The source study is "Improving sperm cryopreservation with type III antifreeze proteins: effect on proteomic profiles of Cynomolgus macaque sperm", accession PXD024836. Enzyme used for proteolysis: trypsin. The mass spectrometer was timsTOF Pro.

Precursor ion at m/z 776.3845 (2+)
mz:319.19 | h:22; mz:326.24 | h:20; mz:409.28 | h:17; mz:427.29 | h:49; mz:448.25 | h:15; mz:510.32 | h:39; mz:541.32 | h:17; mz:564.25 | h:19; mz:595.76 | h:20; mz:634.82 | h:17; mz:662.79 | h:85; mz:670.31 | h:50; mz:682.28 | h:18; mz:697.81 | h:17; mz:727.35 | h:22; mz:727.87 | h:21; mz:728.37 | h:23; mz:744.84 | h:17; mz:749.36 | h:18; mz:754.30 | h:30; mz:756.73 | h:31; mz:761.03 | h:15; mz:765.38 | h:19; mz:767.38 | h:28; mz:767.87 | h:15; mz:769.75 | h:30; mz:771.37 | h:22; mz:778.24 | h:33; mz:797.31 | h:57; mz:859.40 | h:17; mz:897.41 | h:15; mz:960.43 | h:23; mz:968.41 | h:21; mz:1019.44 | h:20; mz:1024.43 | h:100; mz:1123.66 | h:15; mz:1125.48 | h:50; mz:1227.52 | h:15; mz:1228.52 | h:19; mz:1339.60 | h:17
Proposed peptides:
1. VILTTGGIDDM[Oxidation]C[Carbamidomethyl]LK, 90%
Modified residues: oxidation on M11 and carbamidomethylation on C12
Precursor error: -9.0 ppm
Measured neutral mass: 1550.754 Da
Termini: one end was not made by the enzyme
Order not shown by the fragments: V1-I2, G6-I8, D10-K14
Ion assignments:
682.28,y5
797.31,y6
1024.43,y9
1125.48,y10
1339.60,y12
670.31,y12++
326.24,b3
427.29,b4
960.43,y9-CH4SO
409.28,b4-H2O
510.32,b5-H2O
767.38,prec-H2O++
767.87,prec-NH3++